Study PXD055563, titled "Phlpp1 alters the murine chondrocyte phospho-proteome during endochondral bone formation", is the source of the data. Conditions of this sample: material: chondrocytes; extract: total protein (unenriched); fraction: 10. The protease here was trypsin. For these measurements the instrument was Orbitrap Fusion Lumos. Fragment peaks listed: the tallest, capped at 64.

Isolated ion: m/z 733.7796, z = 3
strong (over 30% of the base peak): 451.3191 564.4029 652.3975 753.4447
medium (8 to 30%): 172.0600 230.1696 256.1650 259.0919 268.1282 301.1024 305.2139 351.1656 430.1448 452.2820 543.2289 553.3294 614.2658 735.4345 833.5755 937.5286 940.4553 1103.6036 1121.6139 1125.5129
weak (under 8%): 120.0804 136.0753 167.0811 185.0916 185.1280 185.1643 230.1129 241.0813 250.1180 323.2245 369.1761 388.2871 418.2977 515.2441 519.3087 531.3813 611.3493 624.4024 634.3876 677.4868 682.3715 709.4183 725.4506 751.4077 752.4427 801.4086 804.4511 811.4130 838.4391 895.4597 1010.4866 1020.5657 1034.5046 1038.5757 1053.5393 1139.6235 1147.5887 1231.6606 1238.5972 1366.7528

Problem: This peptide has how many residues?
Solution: It contains 15 residues.

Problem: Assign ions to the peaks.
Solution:
mz,ion
120.0804,F immonium
167.0811,internal PS-H2O
185.0916,internal PS
230.1129,internal TQ
256.1650,internal VVG
305.2139,cleaved tag
451.3191,y1
452.2820,b1
515.2441,internal PSTTQ
553.3294,b2
564.4029,y2
624.4024,a3
634.3876,b3-H2O
652.3975,b3
677.4868,y3
725.4506,a4
735.4345,b4-H2O
753.4447,b4
833.5755,y5
937.5286,b6
1020.5657,b7-H2O
1038.5757,b7
1121.6139,b8-H2O
1139.6235,b8
1366.7528,b10

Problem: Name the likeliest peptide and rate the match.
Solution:
1. [TMTpro]-FTVTPSTTQVVGILK[TMTpro]	confident

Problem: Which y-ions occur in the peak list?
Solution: y1, y2, y3 and y5.

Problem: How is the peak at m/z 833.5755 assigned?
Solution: Assignment for m/z 833.5755: y5, i.e. the last 5 residues (VGILK), charge 1+.

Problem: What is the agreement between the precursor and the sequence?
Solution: The error is -0.1 ppm, given a calculated m/z of 733.7797.

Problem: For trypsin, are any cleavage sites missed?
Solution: Zero.